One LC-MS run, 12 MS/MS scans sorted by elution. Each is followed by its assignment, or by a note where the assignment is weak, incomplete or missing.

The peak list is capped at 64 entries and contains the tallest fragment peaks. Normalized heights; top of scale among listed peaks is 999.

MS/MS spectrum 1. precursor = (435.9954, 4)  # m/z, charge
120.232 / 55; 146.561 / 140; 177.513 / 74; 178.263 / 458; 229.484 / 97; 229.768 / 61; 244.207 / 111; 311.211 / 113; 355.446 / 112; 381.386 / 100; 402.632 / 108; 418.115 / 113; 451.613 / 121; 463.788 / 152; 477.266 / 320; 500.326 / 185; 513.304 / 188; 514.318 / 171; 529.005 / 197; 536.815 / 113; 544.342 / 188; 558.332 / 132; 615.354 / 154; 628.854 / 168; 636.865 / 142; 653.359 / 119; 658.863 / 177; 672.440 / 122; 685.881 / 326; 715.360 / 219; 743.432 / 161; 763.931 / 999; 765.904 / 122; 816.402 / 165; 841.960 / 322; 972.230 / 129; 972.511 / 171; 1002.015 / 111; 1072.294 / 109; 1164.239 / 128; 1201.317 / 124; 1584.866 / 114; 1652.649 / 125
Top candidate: TPIPSDSTRRKGGRRG
How sure: very high
Modifications: none | Molecular formula: C70H125N29O23 | Precursor mass error: +1.3 ppm | Taxon: Homo sapiens
Labelled peaks: 463.788 [z(8)²⁺], 477.266 [y(13)³⁺], 513.304 [c(5)], 514.318 [z(9)²⁺], 628.854 [c(11)²⁺], 658.863 [z(12)²⁺], 685.881 [c(13)²⁺], 715.360 [c(7)], 763.931 [c(14)²⁺], 816.402 [c(8)], 972.511 [c(9)]

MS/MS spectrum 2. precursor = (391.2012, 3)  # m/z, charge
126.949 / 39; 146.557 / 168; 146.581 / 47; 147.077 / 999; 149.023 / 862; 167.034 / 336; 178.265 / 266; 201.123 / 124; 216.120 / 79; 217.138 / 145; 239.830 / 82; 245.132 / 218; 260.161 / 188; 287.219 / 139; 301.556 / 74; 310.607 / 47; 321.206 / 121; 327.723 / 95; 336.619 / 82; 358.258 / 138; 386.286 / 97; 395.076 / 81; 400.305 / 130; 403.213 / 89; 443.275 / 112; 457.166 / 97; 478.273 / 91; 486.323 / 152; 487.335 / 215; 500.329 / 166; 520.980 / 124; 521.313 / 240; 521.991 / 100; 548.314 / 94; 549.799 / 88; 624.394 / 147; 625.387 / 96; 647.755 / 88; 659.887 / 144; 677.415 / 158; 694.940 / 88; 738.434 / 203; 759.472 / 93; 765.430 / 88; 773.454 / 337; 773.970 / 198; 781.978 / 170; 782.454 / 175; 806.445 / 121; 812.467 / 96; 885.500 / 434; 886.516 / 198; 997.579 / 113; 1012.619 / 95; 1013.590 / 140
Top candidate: not identified

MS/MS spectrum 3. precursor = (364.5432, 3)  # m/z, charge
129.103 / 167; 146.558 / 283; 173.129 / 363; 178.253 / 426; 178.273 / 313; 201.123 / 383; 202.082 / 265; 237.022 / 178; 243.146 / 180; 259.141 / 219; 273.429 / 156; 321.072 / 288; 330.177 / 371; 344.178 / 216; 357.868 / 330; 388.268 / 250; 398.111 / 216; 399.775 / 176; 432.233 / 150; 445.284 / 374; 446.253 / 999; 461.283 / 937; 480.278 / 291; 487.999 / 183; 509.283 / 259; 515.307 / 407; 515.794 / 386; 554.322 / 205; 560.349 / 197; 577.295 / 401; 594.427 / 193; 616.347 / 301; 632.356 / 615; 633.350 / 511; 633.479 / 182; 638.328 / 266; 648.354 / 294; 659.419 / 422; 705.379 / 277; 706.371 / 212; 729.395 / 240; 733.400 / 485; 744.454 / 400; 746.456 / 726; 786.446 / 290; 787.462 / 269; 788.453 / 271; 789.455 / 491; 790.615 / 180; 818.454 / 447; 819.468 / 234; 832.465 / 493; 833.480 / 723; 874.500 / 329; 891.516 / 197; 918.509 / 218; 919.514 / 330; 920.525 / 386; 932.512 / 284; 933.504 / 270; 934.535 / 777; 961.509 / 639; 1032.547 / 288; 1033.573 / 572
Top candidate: TVSRVVSSTR
How sure: very high
Modifications: none | Molecular formula: C44H82N16O16 | Precursor mass error: -1.6 ppm | Taxon: Homo sapiens
Labelled peaks: 173.129 [a(2)], 201.123 [b(2)], 259.141 [y(2)-NH3], 446.253 [y(8)²⁺], 461.283 [c(4)], 560.349 [c(5)], 632.356 [z(6)], 659.419 [c(6)], 746.456 [c(7)], 786.446 [y(7)-H2O], 788.453 [z(7)], 789.455 [z(7)+H], 833.480 [c(8)], 891.516 [y(8)], 934.535 [c(9)]

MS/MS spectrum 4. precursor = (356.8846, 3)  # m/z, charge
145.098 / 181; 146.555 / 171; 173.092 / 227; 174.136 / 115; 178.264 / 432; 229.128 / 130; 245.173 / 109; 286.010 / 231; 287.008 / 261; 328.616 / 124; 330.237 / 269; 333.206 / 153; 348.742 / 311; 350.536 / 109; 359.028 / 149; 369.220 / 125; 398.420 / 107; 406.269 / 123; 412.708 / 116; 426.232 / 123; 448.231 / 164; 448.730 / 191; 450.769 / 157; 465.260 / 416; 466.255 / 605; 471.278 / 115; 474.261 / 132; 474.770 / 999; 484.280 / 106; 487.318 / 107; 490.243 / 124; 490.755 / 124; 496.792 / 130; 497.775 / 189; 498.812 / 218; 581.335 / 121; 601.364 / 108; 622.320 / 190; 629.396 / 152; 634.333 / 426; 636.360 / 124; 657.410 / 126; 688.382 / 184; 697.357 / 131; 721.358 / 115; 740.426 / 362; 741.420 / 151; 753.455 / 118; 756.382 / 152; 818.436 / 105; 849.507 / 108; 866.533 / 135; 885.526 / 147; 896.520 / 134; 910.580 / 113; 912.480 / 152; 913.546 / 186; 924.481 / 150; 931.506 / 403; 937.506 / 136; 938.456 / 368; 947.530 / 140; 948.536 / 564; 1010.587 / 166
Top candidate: no reliable match

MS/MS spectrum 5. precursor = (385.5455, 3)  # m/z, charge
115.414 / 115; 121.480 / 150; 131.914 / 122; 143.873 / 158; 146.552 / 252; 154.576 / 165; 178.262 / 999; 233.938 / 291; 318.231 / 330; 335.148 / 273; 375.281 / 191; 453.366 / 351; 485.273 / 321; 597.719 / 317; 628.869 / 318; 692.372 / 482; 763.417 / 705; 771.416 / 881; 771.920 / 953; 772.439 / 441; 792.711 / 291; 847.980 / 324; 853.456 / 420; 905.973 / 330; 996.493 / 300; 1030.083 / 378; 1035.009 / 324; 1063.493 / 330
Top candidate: unidentified

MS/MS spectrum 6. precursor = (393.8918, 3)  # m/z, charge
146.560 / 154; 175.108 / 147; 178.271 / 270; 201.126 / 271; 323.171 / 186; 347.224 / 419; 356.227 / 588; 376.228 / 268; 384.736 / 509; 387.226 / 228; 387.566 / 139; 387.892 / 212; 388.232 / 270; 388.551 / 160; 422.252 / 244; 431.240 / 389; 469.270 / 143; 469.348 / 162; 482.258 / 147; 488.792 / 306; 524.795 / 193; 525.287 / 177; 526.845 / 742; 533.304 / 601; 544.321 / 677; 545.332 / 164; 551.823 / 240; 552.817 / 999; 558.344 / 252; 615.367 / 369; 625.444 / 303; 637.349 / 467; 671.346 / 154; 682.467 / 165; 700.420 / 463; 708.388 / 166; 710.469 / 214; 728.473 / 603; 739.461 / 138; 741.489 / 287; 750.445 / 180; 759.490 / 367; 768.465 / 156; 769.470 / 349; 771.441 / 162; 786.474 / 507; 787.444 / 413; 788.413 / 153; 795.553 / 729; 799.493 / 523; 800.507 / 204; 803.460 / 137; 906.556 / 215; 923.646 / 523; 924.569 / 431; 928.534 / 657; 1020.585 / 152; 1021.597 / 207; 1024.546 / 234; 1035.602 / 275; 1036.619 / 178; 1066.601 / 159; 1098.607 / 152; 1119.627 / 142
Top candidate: EQRLRVEHL
How sure: very high
Modifications: none | Molecular formula: C50H86N18O15 | Precursor mass error: +1.3 ppm | Taxon: Homo sapiens
Labelled peaks: 387.892 [p-H2O³⁺], 431.240 [c(3)], 524.795 [b(8)²⁺], 533.304 [c(8)²⁺], 544.321 [c(4)], 637.349 [z(5)], 700.420 [c(5)], 750.445 [z(6)], 799.493 [c(6)], 906.556 [z(7)], 928.534 [c(7)]

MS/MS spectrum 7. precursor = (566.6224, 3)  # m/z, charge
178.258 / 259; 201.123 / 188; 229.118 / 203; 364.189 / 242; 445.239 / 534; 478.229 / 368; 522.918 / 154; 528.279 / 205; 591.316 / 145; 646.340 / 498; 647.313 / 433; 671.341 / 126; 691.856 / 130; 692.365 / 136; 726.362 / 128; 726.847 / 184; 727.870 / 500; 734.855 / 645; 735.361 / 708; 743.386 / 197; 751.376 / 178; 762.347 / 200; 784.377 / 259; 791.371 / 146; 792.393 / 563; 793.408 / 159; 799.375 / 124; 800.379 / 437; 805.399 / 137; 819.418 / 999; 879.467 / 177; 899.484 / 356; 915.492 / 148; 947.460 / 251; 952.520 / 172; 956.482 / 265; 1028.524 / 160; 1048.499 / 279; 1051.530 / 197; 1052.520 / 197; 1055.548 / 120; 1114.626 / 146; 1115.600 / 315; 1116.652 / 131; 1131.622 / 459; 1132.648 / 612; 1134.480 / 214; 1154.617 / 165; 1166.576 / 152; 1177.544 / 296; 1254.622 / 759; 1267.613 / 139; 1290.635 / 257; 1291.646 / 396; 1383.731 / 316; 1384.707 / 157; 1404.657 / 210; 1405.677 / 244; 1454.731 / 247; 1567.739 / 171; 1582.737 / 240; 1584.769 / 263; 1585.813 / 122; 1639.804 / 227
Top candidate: DPSKEPERVVHYEI
How sure: very high
Modifications: none | Molecular formula: C75H116N20O25 | Precursor mass error: +2.0 ppm | Taxon: Homo sapiens
Labelled peaks: 445.239 [c(4)], 528.279 [c(9)²⁺], 646.340 [c(11)²⁺], 671.341 [c(6)], 691.856 [z(11)²⁺], 727.870 [c(12)²⁺], 743.386 [z(6)], 792.393 [c(13)²⁺], 799.375 [c(7)-H], 800.379 [c(7)], 899.484 [z(7)], 915.492 [y(7)], 956.482 [c(8)], 1028.524 [z(8)], 1055.548 [c(9)], 1154.617 [c(10)], 1254.622 [z(10)], 1383.731 [z(11)+H], 1454.731 [c(12)]

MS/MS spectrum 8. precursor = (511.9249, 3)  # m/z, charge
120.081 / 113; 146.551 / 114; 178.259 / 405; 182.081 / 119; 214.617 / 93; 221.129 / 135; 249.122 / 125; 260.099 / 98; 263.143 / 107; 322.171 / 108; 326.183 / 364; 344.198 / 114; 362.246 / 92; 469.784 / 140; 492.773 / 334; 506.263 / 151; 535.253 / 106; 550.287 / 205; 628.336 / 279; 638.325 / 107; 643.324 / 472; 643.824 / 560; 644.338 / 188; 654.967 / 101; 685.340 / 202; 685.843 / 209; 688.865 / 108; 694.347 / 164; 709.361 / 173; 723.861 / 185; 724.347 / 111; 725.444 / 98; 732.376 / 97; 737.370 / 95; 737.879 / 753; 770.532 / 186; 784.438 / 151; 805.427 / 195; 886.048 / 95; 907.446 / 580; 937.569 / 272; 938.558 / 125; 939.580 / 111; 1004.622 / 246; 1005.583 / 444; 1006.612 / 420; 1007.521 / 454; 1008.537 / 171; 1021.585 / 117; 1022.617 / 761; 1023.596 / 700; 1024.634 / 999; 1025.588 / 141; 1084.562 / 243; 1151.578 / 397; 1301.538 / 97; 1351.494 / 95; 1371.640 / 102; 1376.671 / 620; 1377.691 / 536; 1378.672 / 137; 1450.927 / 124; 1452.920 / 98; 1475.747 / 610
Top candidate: FTWDPSRFPQPR
How sure: very high
Modifications: none | Molecular formula: C72H100N20O18 | Precursor mass error: +0.3 ppm | Taxon: Homo sapiens
Labelled peaks: 120.081 [imm(F)], 221.129 [a(2)], 249.122 [b(2)], 492.773 [y(8)²⁺], 550.287 [y(9)²⁺], 628.336 [z(5)], 643.324 [y(10)²⁺], 643.824 [y(10)²⁺ 13C], 685.340 [y(11)-NH3²⁺], 685.843 [z(11)²⁺], 784.438 [z(6)], 907.446 [c(7)], 1084.562 [z(9)+H], 1151.578 [c(9)], 1376.671 [c(11)]

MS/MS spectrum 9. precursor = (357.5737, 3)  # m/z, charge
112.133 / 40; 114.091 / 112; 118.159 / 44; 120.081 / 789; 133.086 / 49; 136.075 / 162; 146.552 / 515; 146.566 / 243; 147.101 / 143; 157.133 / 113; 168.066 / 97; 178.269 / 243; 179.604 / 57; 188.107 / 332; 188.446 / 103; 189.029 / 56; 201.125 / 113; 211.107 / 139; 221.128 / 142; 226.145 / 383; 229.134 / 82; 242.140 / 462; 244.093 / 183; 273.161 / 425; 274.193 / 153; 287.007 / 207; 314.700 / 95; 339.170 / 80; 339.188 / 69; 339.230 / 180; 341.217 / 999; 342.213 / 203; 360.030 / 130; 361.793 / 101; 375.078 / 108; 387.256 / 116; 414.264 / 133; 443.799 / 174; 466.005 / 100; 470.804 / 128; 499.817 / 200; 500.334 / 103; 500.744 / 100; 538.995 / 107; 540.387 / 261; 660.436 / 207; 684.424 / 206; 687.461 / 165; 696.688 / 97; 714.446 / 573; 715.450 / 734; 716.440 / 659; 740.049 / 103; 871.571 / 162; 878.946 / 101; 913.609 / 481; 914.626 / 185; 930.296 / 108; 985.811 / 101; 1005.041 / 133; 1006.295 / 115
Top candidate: ALLPKFLLR
How sure: moderate
Labelled peaks: 120.081 [imm(F)], 157.133 [a(2)], 387.256 [y(6)²⁺], 443.799 [y(7)²⁺], 500.334 [y(8)²⁺], 540.387 [c(5)], 660.436 [z(5)], 687.461 [c(6)], 913.609 [c(8)]

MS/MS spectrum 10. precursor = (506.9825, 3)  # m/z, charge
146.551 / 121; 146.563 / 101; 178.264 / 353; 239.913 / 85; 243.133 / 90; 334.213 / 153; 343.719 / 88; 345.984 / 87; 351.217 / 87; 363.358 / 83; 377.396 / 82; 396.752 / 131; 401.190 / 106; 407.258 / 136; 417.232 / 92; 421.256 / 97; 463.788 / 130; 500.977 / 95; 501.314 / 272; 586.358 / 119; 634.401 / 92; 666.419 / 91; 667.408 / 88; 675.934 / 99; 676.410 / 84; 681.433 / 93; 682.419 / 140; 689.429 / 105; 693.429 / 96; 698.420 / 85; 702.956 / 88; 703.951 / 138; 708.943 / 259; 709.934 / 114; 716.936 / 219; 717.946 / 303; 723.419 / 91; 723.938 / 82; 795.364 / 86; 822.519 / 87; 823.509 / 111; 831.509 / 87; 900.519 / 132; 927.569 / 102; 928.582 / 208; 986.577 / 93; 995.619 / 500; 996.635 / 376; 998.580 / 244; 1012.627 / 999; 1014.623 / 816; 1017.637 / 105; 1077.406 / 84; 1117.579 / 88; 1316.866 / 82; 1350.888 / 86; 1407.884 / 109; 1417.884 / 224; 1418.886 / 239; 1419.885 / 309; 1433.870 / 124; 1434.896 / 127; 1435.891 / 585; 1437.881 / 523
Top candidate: no confident match

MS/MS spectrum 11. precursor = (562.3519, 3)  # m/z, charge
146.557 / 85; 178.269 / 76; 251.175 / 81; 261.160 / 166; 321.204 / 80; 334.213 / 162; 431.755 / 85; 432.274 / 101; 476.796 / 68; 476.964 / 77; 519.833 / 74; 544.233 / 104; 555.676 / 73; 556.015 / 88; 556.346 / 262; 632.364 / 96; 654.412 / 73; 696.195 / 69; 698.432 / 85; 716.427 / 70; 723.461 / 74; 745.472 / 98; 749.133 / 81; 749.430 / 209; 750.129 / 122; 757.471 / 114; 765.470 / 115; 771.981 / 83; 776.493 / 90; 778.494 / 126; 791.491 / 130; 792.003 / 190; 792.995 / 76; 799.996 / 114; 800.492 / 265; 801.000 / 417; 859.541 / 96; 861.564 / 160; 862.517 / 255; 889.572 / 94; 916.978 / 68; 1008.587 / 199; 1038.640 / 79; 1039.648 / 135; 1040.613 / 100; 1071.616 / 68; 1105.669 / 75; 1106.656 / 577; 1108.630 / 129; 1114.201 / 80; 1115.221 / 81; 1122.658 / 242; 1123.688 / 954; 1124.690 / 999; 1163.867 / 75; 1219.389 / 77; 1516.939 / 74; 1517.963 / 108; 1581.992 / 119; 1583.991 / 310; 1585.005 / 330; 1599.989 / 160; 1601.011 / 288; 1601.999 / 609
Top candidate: no reliable match

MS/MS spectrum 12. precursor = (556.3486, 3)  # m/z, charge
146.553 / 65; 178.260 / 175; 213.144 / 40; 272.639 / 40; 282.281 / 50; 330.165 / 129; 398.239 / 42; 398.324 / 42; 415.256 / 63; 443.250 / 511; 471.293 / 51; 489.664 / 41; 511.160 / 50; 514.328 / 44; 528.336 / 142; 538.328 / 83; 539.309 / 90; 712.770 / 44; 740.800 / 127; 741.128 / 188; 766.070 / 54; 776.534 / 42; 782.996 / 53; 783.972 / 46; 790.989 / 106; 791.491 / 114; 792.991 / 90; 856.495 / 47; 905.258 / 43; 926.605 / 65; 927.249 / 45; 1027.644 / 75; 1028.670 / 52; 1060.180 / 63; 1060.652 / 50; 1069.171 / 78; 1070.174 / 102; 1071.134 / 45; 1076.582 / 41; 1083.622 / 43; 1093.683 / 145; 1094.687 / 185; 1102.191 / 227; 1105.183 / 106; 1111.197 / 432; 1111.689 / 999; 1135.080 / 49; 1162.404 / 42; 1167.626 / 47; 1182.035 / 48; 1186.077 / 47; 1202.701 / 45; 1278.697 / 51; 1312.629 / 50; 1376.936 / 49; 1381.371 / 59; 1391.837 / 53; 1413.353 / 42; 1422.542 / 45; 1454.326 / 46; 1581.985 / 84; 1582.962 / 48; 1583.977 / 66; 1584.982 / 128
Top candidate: not identified

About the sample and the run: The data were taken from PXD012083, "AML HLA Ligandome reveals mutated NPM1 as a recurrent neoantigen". The sample was obtained from Homo sapiens. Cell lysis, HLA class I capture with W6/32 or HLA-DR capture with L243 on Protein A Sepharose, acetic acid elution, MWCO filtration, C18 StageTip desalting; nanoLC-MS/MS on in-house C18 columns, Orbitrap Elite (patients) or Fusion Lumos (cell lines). Conditions of this sample: clinical group: acute myeloid leukemia; extract: HLA-bound peptides (immunoprecipitation). The peptides were measured without protease digestion. Fragmented by EThcD.